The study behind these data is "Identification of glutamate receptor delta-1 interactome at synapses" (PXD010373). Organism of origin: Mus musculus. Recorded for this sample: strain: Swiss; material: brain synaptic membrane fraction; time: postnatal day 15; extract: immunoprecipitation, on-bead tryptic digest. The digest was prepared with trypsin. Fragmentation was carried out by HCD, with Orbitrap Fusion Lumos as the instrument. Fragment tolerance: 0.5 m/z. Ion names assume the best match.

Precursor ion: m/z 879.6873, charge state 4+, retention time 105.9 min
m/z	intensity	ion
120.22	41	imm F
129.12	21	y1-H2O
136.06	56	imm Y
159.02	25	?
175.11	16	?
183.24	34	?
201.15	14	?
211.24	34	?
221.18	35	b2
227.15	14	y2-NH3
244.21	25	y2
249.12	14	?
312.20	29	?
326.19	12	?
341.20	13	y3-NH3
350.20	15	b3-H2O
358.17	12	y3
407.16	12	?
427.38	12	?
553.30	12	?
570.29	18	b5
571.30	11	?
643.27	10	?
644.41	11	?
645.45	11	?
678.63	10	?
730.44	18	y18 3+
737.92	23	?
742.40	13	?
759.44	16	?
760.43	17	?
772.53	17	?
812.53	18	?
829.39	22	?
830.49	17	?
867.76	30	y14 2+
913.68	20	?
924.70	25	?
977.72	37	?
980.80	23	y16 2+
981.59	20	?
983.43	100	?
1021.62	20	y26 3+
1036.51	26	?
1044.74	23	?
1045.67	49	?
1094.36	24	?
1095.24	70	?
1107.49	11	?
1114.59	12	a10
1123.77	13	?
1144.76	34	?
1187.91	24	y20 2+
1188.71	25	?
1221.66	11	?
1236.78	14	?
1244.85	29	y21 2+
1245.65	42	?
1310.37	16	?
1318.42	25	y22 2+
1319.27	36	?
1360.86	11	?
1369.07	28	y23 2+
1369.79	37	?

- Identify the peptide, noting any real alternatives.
  1) YGFSDPLTFNSVVELINHYRNESLAQYNPK - almost certain, 99%

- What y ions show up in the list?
  y2, y3, y14, y16, y18, y20, y21, y22, y23 and y26.

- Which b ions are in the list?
  b2 and b5.

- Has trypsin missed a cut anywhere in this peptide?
  Number missed: 1, directly after R20.

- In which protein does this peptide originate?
  Phosphatidylinositol 3-kinase regulatory subunit alpha (Pik3r1, P26450), residues 390 to 419.